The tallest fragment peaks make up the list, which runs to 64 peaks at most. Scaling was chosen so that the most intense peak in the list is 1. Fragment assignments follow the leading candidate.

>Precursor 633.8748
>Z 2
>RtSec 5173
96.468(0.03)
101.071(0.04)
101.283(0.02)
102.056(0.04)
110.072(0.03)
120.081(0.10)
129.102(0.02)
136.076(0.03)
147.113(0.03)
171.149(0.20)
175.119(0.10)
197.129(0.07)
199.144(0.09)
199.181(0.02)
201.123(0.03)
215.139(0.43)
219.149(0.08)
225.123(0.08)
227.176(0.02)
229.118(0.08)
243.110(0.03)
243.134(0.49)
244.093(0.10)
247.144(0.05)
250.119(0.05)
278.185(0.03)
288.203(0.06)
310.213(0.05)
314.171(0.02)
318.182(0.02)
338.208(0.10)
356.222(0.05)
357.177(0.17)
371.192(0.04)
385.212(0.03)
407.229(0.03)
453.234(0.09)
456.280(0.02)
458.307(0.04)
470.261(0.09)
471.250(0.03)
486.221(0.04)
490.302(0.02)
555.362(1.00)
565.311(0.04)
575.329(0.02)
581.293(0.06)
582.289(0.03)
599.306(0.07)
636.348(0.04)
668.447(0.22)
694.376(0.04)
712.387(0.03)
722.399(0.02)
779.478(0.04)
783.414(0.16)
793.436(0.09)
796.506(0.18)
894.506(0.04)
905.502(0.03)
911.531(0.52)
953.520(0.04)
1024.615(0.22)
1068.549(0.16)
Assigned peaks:
* 101.071 = imm Q
* 102.056 = a1
* 175.119 = y1
* 199.181 = internal-LI-CO
* 201.123 = internal-ID-CO
* 215.139 = a2
* 225.123 = b2-H2O
* 227.176 = internal-LI
* 229.118 = internal-ID
* 243.134 = b2
* 244.093 = internal-DQ
* 278.185 = y5++
* 288.203 = y2
* 338.208 = b3-H2O
* 356.222 = b3
* 357.177 = internal-IDQ
* 453.234 = b4-H2O
* 458.307 = y4
* 470.261 = internal-LIDQ
* 471.250 = b4
* 555.362 = y5
* 581.293 = b5-H2O
* 599.306 = b5
* 668.447 = y6
* 694.376 = b6-H2O
* 712.387 = b6
* 779.478 = y7-NH3
* 796.506 = y7
* 894.506 = y8-NH3
* 911.531 = y8
* 1024.615 = y9
Best candidate: ELIDQLPGLIR
Est. probability: 0.99
PTMs: none
Formula: C57H99N15O17
Precursor mass error: +0.6 ppm
Intensity explained: 72%
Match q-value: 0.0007
Protein: C-type lectin (WBGene00305223, A0A8R1Z6E8)
Position in protein: 919-929
Taxon: Pristionchus pacificus
Measured neutral mass: 1265.735 Da
Residues the ladder does not order: E1-L2, G8-L9

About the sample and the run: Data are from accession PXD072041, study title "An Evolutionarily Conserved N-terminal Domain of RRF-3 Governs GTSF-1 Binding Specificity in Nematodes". The study's record names Caenorhabditis briggsae and Pristionchus pacificus. The sample: material: whole animals (gravid adults); genotype: wild type; treatment: IgG control (rabbit IgG); time: adult; extract: immunoprecipitation. The peptides come from proteins digested with trypsin. Acquired on Q Exactive Plus with HCD.